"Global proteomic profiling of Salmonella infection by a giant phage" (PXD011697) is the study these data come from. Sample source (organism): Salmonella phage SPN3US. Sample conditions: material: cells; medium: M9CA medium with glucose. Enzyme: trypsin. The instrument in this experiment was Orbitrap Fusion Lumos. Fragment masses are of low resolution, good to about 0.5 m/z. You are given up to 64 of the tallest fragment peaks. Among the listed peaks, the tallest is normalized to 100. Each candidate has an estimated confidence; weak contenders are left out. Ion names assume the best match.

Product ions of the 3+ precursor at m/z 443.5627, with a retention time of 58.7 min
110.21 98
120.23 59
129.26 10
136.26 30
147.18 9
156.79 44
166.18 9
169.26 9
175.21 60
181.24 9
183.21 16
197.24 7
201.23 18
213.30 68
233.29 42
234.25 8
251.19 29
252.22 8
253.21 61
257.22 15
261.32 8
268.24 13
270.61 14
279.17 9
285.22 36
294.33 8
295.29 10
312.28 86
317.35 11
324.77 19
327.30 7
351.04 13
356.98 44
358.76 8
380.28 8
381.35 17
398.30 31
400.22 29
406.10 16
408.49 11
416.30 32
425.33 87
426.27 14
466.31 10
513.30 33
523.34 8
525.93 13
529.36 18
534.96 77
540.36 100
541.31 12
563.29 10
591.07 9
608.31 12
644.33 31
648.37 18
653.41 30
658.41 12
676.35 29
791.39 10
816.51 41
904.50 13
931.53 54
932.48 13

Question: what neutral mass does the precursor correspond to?
1327.666 Da [(m/z − 1.00728) × 3].

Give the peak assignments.
y4: 540.36
Imm-H: 110.21
y3: 425.33
y2: 312.28
y8^2: 534.96
y3^2: 213.30
y1: 175.21
Imm-F: 120.23
y7: 931.53
y8^3: 356.98
y2^2: 156.79
a2: 233.29
y6: 816.51
b4: 513.30
b3: 398.30
y5: 653.41
Imm-Y: 136.26
b5: 676.35
y9^3: 406.10
b4^2: 257.22
y3 13C: 426.27
b7: 904.50
y8-H2O^2: 525.93
y7 13C: 932.48
y4 13C: 541.31
y9^2: 608.31
y7^2: 466.31
y4-NH3: 523.34
b3-H2O: 380.28
b2: 261.32
y5^2: 327.30

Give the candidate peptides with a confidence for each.
LFHDYLDLHR (prob. 0.99)